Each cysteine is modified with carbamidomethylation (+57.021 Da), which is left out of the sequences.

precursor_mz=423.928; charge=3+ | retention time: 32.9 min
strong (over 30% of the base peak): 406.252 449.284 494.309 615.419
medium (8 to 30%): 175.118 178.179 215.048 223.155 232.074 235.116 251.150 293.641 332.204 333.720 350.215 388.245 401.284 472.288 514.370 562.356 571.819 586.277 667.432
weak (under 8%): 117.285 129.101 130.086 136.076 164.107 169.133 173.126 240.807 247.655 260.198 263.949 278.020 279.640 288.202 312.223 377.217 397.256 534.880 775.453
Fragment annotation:
y1-H2O+ 129.101
y1-NH3+ 130.086
a2+ 223.155
y4++ 247.655
b2+ 251.150
y2+ 260.198
b3-H2O+ 332.204
b3+ 350.215
y3+ 397.256
b4+ 449.284
y4+ 494.309
Likeliest peptide: HLVVIVDPHIK (prob. 99%)
Mods: none
Formula: C60H100N16O14
Matched intensity: 30%
Protein's organism: Drosophila melanogaster
Measured neutral mass: 1268.762 Da

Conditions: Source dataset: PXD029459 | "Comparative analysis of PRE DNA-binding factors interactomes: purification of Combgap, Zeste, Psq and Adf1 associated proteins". The specimen is from Drosophila melanogaster. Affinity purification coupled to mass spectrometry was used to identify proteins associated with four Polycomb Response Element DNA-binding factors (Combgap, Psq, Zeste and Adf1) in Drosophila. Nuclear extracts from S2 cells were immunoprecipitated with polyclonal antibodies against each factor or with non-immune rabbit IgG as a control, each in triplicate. Sample details: strain: S2 cells; material: nuclear extract; extract: immunoprecipitation eluate. The sample was digested using trypsin. MS/MS acquired on Orbitrap Fusion Lumos.